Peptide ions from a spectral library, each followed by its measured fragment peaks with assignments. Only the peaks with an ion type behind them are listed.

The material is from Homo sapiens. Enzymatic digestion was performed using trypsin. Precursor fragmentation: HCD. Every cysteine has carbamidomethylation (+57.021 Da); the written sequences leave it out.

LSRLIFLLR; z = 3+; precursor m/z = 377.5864
120.081 385 F immonium
158.093 50 y1-NH3
175.119 316 y1
233.166 93 int IF-CO
244.142 38 int SR
261.160 65 int IF
271.177 109 y2-NH3
288.204 387 y2
329.230 73 a3
357.225 221 b3
401.288 543 y3
442.315 264 a4
465.818 70 y7²⁺
470.310 273 b4
509.333 999 y8²⁺
548.357 655 y4
555.399 143 a5
583.395 284 b5
661.442 57 y5
702.467 60 a6
730.463 158 b6
774.525 54 y6
843.547 40 b7
Estimated probability: 99%

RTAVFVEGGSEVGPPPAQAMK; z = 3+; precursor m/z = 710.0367
127.087 88 int GP-CO
155.081 124 int GP
199.071 115 int SE-H2O
217.082 55 int SE
371.699 135 y7²⁺
402.227 58 b7²⁺
420.226 599 y8²⁺
428.262 167 b4
430.736 78 b8²⁺
448.737 89 y9²⁺
459.243 102 b9²⁺
493.757 63 b10-H2O²⁺
502.759 67 b10²⁺
558.279 244 b11-H2O²⁺
567.287 59 b11²⁺
575.330 209 b5
645.339 216 y6
674.398 292 b6
742.392 492 y7
803.440 275 b7
839.444 999 y8
860.464 80 b8
896.466 963 y9
917.482 227 b9
986.502 132 y20²⁺
995.535 159 y10
1004.516 140 b10
1105.570 89 a11
1115.549 49 b11-H2O
1133.559 661 b11
1232.624 144 b12
1289.648 264 b13
Estimated probability: 99%